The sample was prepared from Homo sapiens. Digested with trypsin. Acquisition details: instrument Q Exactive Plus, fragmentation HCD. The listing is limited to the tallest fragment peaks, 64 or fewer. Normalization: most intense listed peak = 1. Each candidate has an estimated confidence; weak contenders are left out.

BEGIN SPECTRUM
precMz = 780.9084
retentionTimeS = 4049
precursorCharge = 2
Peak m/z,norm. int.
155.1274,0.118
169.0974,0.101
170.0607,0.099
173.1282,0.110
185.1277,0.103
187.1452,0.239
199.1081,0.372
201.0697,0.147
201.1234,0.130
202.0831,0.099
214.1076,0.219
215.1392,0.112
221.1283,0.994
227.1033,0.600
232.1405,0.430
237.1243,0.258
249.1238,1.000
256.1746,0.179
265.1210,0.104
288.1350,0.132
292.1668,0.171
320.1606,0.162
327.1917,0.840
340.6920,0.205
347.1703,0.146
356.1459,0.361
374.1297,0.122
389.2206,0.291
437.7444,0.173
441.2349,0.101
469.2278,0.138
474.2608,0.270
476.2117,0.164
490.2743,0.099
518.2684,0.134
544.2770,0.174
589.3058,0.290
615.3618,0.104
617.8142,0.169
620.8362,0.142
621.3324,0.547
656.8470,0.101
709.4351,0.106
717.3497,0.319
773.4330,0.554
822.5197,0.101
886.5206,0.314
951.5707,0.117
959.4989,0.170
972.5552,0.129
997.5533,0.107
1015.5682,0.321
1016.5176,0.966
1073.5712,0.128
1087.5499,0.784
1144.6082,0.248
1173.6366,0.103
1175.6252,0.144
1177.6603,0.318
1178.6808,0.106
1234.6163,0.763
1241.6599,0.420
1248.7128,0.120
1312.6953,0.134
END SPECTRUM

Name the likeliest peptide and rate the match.
1. TFAPEEISAM(ox)VLTK(+8) (99%)

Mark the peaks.
y1 (155.1274); a2 (221.1283); b2 (249.1238); y2 (256.1746); a3 (292.1668); b3 (320.1606); int(PEE) (356.1459); int(PEEI) (469.2278); y5 (615.3618); y11++ (621.3324); y12++ (656.8470); y7-CH4SO (709.4351); y7 (773.4330); y8-CH4SO (822.5197); y8 (886.5206); y9-H2O (997.5533); y9 (1015.5682); y10 (1144.6082); y11-CH4SO (1177.6603); y11 (1241.6599); y12 (1312.6953)

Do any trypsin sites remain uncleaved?
It has none.

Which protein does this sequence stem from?
Endoplasmic reticulum chaperone BiP (HSPA5, P11021), residues 139 to 152.

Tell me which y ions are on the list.
y1, y2, y5, y7, y8, y9, y10, y11 and y12.